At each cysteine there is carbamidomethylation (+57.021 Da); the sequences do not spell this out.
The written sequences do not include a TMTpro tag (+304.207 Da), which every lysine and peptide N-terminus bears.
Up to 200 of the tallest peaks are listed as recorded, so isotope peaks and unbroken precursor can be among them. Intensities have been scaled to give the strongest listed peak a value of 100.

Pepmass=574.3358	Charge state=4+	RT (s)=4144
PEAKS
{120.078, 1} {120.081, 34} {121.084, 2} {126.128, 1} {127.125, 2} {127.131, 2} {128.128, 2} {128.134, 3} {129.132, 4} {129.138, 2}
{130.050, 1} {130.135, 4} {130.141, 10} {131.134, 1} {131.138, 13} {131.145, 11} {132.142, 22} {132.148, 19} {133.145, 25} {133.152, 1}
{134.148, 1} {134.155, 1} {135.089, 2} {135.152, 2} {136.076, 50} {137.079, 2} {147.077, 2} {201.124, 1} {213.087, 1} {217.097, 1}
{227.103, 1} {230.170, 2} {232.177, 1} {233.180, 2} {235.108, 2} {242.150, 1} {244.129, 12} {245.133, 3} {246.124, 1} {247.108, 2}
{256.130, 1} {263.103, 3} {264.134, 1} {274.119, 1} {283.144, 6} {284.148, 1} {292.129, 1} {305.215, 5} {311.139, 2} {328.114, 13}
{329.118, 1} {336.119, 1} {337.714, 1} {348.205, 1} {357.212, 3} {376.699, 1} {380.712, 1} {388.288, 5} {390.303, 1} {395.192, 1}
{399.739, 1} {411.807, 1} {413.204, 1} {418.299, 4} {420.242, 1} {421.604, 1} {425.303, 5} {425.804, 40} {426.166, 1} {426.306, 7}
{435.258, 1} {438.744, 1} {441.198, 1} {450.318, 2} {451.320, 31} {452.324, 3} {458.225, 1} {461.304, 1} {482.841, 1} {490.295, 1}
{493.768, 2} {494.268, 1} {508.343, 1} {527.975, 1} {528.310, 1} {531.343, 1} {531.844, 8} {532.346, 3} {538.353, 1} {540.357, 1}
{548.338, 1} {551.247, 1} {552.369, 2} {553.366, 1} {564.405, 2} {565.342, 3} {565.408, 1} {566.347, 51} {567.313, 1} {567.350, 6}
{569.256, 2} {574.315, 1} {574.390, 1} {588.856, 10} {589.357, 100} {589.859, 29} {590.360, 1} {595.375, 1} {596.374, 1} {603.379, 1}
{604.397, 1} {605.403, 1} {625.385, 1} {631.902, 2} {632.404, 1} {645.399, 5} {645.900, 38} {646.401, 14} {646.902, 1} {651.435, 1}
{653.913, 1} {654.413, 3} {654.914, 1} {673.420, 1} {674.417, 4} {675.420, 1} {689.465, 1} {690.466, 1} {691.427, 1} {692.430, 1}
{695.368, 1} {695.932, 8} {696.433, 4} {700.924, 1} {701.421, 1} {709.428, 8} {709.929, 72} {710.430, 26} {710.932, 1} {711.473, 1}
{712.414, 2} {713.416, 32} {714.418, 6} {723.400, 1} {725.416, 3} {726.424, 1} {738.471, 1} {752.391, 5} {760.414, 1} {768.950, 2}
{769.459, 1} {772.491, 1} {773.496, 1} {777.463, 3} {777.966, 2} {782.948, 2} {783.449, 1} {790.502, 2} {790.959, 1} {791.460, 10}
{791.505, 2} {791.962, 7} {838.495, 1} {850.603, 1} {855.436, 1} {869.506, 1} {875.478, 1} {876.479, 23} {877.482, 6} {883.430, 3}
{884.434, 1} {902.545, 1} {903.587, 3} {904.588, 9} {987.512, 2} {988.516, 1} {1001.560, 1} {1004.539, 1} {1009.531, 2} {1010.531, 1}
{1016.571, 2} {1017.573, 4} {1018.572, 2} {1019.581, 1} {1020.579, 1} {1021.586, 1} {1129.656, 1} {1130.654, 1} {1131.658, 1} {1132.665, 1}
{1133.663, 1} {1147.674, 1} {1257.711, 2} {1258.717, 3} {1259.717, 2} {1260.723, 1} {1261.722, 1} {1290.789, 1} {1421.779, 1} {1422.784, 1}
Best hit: LKPDDIQYFDK (confident)
PTMs: only the fixed ones | Elemental formula: C88[13C]21H171N17[15N]6O29 | Theoretical neutral mass: 2293.3140 Da | Precursor mass error: +0.1 ppm | Intensity explained: 80% | Termini: one end was not made by the enzyme | Order not fixed by the main ion series: P3-D4
Annotated peaks:
451.320	y(1)
566.347	y(2)
713.416	y(3)
357.212	y(3)²⁺
876.479	y(4)
438.744	y(4)²⁺
1004.539	y(5)
418.299	b(1)
850.603	b(2)
425.804	b(2)²⁺
531.844	b(4)²⁺
589.357	b(5)²⁺
1290.789	b(6)
645.900	b(6)²⁺
709.929	b(7)²⁺
791.460	b(8)²⁺
548.338	y(2)-H2O
348.205	y(3)-H2O²⁺
987.512	y(5)-NH3
493.768	y(5)-H2O²⁺
700.924	b(7)-H2O²⁺
782.948	b(8)-NH3²⁺
390.303	a(1)
213.087	int PD
235.108	int FD-CO
242.150	int IQ
263.103	int FD
264.134	int QY-CO
283.144	int YF-CO
292.129	int QY
311.139	int YF
328.114	int PDD
426.166	int YFD
441.198	int PDDI
569.256	int PDDIQ
760.414	int KPDD
120.081	immonium F
136.076	immonium Y
305.215	whole tag
126.128	tag reporter
127.125	tag reporter
127.131	tag reporter
128.128	tag reporter
128.134	tag reporter
129.132	tag reporter
129.138	tag reporter
130.135	tag reporter
130.141	tag reporter
131.134	tag reporter
131.138	tag reporter
131.145	tag reporter
132.142	tag reporter
132.148	tag reporter
133.145	tag reporter
133.152	tag reporter
134.148	tag reporter
134.155	tag reporter
135.152	tag reporter
121.084	immonium F iso1
137.079	immonium Y iso1
284.148	int YF-CO iso1
329.118	int PDD iso1
426.306	b(2)²⁺ iso1
452.324	y(1) iso1
494.268	y(5)-H2O²⁺ iso1
532.346	b(4)²⁺ iso1
567.350	y(2) iso1
589.859	b(5)²⁺ iso1
590.360	b(5)²⁺ iso2
646.401	b(6)²⁺ iso1
646.902	b(6)²⁺ iso2
701.421	b(7)-H2O²⁺ iso1
710.430	b(7)²⁺ iso1
710.932	b(7)²⁺ iso2
714.418	y(3) iso1
783.449	b(8)-NH3²⁺ iso1
791.962	b(8)²⁺ iso1
877.482	y(4) iso1
988.516	y(5)-NH3 iso1

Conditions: The sample derives from Mus musculus. The sample: extract: streptavidin-enriched biotinylated proteins; fraction: fraction 7. Proteolytic enzyme: trypsin. Fragmentation was carried out by HCD.